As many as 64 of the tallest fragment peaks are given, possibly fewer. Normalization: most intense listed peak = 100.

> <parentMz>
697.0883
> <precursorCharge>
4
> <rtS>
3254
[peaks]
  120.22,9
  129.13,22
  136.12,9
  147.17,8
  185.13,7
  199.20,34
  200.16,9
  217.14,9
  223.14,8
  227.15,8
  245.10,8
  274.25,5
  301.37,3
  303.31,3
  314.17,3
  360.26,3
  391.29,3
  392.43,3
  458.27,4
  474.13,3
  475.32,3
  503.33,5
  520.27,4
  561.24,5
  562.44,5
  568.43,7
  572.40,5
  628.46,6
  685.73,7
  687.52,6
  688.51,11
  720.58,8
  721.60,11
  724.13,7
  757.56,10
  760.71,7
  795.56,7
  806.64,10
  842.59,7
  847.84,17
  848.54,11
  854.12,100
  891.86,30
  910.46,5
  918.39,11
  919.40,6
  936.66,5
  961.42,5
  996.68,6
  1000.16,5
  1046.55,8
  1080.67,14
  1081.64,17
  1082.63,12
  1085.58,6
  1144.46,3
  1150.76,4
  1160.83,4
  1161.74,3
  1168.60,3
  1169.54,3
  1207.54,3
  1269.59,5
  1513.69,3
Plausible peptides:
  IISSRDDQGTAKPFTEEDFQEMIK	99%
Molecular formula: C120H189N31O43S; Intensity explained: 49%; Bond coverage: 13 of 23; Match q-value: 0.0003; Source protein: MAGUK p55 subfamily member 7 (Mpp7, Q8BVD5); Protein positions: 503-526; Organism: Mus musculus; Measured neutral mass: 2784.324 Da
Peak identities:
m/z 854.12: y22+++
m/z 199.20: a2
m/z 891.86: y23+++
m/z 129.13: y1-H2O
m/z 847.84: y14-H2O++ or y22-H2O+++
m/z 757.56: y12++
m/z 120.22: imm. F
m/z 147.17: y1
m/z 227.15: b2
m/z 795.56: y6
m/z 1269.59: y10
m/z 1000.16: y17++
m/z 910.46: y7
m/z 503.33: y4-NH3
m/z 458.27: b8++
m/z 1168.60: y9
m/z 391.29: y3
m/z 1513.69: y12
m/z 1144.46: b11
m/z 1169.54: y9 M+1
m/z 314.17: b3

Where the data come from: The sample comes from Mus musculus. Sample conditions: strain: TX1072 female embryonic stem cell line or derived clone; material: embryonic stem cell nuclear extract; extract: anti-FLAG immunoprecipitation, on-bead digest. The protease here was trypsin. Recorded with HCD fragmentation (instrument: Orbitrap Fusion). Fragments were measured at unit resolution, so match them within 0.5 m/z.